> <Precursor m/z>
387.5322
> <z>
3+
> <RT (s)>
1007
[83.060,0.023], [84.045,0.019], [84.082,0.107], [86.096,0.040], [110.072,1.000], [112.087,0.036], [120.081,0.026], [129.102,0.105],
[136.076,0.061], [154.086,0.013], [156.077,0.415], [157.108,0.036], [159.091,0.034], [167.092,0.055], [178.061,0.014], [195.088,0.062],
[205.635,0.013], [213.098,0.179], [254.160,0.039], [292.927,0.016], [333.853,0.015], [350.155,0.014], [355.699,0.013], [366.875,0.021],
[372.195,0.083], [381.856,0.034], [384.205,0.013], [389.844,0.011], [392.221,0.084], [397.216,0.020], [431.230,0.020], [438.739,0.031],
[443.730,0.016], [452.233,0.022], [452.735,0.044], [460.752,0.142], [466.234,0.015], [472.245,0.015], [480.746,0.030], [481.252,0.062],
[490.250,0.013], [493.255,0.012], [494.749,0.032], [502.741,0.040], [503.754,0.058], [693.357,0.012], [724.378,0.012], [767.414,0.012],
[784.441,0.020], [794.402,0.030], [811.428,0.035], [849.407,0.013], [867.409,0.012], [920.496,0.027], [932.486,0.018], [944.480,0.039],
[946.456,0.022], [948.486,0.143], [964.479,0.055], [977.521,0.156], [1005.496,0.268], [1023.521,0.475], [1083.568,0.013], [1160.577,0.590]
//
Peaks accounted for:
m/z 110.072: imm(H)
m/z 112.087: imm(R-NH3)
m/z 156.077: y1
m/z 159.091: imm(W)
m/z 195.088: y2-H2O
m/z 205.635: b3++
m/z 213.098: y2
m/z 254.160: b2
m/z 350.155: y3
m/z 355.699: b5++
m/z 381.856: prec-NH3+++
m/z 397.216: b6-H2O++
m/z 466.234: b7-NH3++
m/z 494.749: b8-NH3++
m/z 502.741: y8++
m/z 693.357: b5-NH3
m/z 794.402: b6-NH3
m/z 811.428: b6
m/z 920.496: a7
m/z 948.486: b7
m/z 1005.496: b8
m/z 1160.577: prec
Top hit: RPRWNTHGH - secure
Molecular formula: C50H73N21O12
Calculated monoisotopic mass: 1159.5748 Da
Explained intensity: 60%
Cleavages seen: 7 of 8
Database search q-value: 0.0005
Organism: Homo sapiens

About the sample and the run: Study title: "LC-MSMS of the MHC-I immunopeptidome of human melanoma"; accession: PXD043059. The sample under study is from Homo sapiens. The sample: extract: MHC class I immunoprecipitated peptides. No enzymatic digestion preceded the measurement of these peptides. Measurements were performed with orbitrap as the instrument.